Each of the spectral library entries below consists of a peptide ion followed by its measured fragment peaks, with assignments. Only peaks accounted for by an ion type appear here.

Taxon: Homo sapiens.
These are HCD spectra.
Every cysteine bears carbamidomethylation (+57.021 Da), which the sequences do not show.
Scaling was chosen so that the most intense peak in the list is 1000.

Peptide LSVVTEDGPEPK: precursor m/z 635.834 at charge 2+
872.401, 1000 y8
971.470, 683 y9
282.182, 532 b3-H2O
527.284, 487 y5
244.166, 243 y2
1070.539, 224 y10
201.124, 220 b2
771.354, 203 y7
642.311, 187 y6
1157.571, 184 y11
300.193, 159 b3
171.150, 140 VV-CO internal
173.129, 133 a2
371.266, 83 a4
129.103, 80 y1-H2O
183.113, 71 b2-H2O
199.145, 62 VV internal
470.264, 53 y4
953.460, 50 y9-H2O
226.156, 47 y2-H2O
159.113, 47 SV-CO internal
187.108, 46 SV internal
286.177, 41 SVV internal
526.770, 40 y10-H2O^2
753.344, 37 y7-H2O
399.260, 37 b4
854.391, 34 y8-H2O
147.113, 28 y1
477.235, 26 y9-H2O^2
227.104, 25 PE internal
1139.568, 24 y11-H2O
399.151, 19 EDGP internal
284.124, 18 GPE internal
486.239, 16 y9^2
436.704, 15 y8^2
130.087, 14 y1-NH3
1052.530, 14 y10-H2O
626.827, 13 precursor-H2O^2
355.199, 13 y3-H2O
346.125, 12 TED internal
231.098, 11 TE internal
624.300, 11 y6-H2O
509.273, 11 y5-H2O
403.148, 11 TEDG internal
Chance of being right: 0.99

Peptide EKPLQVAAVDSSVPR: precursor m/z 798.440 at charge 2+
901.472, 1000 y9
669.872, 774 y13^2
1338.736, 729 y13
1000.539, 615 y10
830.436, 611 y8
339.202, 604 PLQ internal
240.134, 536 b2-H2O
789.435, 516 precursor-H2O^2
1128.598, 431 y11
759.399, 385 y7
545.303, 379 y5
175.119, 275 y1
272.172, 244 y2
660.330, 234 y6
438.273, 223 PLQV internal
183.149, 192 PL-CO internal
211.144, 162 PL internal
258.145, 143 b2
509.307, 119 PLQVA internal
733.923, 77 y14^2
695.410, 68 b6
596.337, 66 b5
371.237, 56 y3
748.428, 46 b7-H2O
450.270, 43 b4-H2O
228.135, 41 QV internal
255.145, 34 y2-NH3
Chance of being right: 0.99

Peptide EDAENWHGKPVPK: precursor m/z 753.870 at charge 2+
244.166, 1000 y2
226.155, 409 y2-H2O
129.102, 385 y1-H2O
440.287, 233 y4
1263.582, 225 b11
625.401, 204 y6
762.464, 201 y7
147.113, 169 y1
1246.558, 129 b11-NH3
130.086, 122 y1-NH3
882.339, 107 b7
1245.564, 107 b11-H2O
323.183, 96 HGK internal
195.088, 87 HG internal
568.379, 50 y5
298.105, 49 b3-H2O
110.071, 46 imm. H
1049.445, 45 b9-H2O
169.133, 42 PV-CO internal
227.066, 41 b2-H2O
854.343, 36 a7
324.147, 35 WH internal
201.087, 35 AE internal
316.115, 34 b3
864.327, 33 b7-H2O
315.130, 31 AEN internal
865.314, 30 b7-NH3
382.245, 29 GKPV internal
245.077, 29 b2
727.268, 28 b6-H2O
244.095, 27 EN internal
197.129, 27 PV internal
227.138, 26 y2-NH3
728.258, 26 b6-NH3
631.839, 24 y11^2
159.092, 14 imm. W
Chance of being right: 0.99